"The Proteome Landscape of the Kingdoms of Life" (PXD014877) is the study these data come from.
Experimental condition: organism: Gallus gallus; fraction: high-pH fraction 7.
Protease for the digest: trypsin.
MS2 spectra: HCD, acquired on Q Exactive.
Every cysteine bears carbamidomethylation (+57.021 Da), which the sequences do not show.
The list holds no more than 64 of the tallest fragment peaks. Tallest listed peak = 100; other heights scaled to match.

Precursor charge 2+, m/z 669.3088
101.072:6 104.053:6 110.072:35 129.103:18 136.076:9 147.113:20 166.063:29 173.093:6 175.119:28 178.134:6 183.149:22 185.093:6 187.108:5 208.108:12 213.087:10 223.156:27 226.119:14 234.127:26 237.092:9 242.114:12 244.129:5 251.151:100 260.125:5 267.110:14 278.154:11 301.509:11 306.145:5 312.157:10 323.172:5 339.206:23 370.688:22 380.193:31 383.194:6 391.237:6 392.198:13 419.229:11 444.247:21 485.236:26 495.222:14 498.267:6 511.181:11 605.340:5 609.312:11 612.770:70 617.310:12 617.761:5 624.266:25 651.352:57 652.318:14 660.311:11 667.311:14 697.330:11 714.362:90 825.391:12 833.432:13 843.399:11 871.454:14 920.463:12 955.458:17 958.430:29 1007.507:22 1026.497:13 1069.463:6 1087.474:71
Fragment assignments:
- y(1), 147.113
- y(2), 278.154
- y(3), 392.198
- y(5), 617.310
- y(6), 714.362
- y(7), 843.399
- y(8), 958.430
- y(9), 1087.474
- y(10)++, 612.770
- b(2), 251.151
- b(3), 380.193
- b(4), 495.222
- b(5), 624.266
- y(1)-H2O, 129.103
- y(6)-NH3, 697.330
- y(7)-H2O, 825.391
- y(9)-H2O, 1069.463
- a(2), 223.156
- p-H2O++, 660.311
- internal PQ, 226.119
- internal HE, 267.110
- internal PPQ, 323.172
- internal HEDE, 511.181
- imm. Q, 101.072
- imm. M, 104.053
- imm. H, 110.072
ID: LHEDEPPQNMK
Assignment confidence: 99%
Modifications: none; Chemical formula: C56H88N16O20S; Precursor error: -3.8 ppm; Explained intensity: 56%; Bond coverage: 9 of 10; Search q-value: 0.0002; Source protein: Eukaryotic translation initiation factor 2A (EIF2A, Q5ZKC1)